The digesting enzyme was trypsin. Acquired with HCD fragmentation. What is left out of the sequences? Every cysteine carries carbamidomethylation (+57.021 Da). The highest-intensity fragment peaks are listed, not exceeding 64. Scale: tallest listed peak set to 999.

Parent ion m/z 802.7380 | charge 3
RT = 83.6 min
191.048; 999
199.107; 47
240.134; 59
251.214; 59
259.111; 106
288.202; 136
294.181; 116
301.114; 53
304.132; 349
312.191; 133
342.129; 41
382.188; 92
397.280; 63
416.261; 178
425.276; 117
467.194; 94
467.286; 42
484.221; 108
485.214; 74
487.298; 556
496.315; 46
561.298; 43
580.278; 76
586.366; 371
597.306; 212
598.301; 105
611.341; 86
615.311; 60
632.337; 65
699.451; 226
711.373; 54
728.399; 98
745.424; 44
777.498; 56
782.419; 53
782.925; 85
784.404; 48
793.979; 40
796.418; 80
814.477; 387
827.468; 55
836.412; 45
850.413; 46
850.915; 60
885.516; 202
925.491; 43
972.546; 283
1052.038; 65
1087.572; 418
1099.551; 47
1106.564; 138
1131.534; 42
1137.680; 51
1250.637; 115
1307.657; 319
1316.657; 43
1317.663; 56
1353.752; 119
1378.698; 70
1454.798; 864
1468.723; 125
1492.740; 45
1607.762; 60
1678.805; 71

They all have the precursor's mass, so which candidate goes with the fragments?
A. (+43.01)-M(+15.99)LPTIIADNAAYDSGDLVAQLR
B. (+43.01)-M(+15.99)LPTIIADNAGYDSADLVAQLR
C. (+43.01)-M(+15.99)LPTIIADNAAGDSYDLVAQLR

Best fit: B
Matched b and y ions by option: 17 for A, 21 for B and 17 for C.

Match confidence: 99%
Peak annotations: 191.048 b1, 199.107 internal-PT, 240.134 b2-CH4SO, 288.202 y2, 294.181 internal-LPT-H2O, 301.114 internal-ADN, 304.132 b2, 312.191 internal-LPT, 416.261 y3, 425.276 internal-LPTI, 484.221 b4-H2O, 487.298 y4, 496.315 internal-PTIIA, 586.366 y5, 597.306 b5-H2O, 611.341 internal-PTIIAD, 615.311 b5, 699.451 y6, 728.399 b6, 814.477 y7, 885.516 y8, 972.546 y9, 1052.038 y20++, 1087.572 y10, 1099.551 b10, 1250.637 y11, 1307.657 y12, 1378.698 y13, 1492.740 y14, 1607.762 y15, 1678.805 y16